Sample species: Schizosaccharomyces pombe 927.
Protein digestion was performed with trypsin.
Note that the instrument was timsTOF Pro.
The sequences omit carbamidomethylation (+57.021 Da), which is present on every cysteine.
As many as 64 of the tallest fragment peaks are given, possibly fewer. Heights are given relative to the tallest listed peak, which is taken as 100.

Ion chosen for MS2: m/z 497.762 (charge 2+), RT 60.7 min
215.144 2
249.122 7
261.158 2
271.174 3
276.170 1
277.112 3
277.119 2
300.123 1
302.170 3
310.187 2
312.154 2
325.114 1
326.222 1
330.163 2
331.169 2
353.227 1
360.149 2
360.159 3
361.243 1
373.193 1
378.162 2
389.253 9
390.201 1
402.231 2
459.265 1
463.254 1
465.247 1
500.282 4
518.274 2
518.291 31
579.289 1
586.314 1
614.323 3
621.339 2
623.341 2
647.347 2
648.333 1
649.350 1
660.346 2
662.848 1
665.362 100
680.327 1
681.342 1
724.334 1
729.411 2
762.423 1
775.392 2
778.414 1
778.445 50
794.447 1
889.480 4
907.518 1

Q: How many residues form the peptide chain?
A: The peptide is 8 residues long.

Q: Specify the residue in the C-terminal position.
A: Residue: arginine (R).

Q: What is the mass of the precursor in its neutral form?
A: The neutral mass is 993.509 Da, from (m/z − 1.00728) × 2.

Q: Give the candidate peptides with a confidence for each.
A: {"SEIFETLR": "99%"}

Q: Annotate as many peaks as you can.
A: 665.362 (y5) | 778.445 (y6) | 518.291 (y4) | 389.253 (y3) | 249.122 (internal FE-CO) | 500.282 (y4-H2O) | 889.480 (y7-H2O) | 271.174 (y2-NH3) | 302.170 (a3) | 261.158 (internal IF) | 277.119 (internal FE) | 312.154 (b3-H2O) | 330.163 (b3) | 647.347 (y5-H2O) | 648.333 (y5-NH3) | 390.201 (internal EIF)

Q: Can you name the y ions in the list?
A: y3, y4, y5 and y6.

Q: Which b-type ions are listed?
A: b3.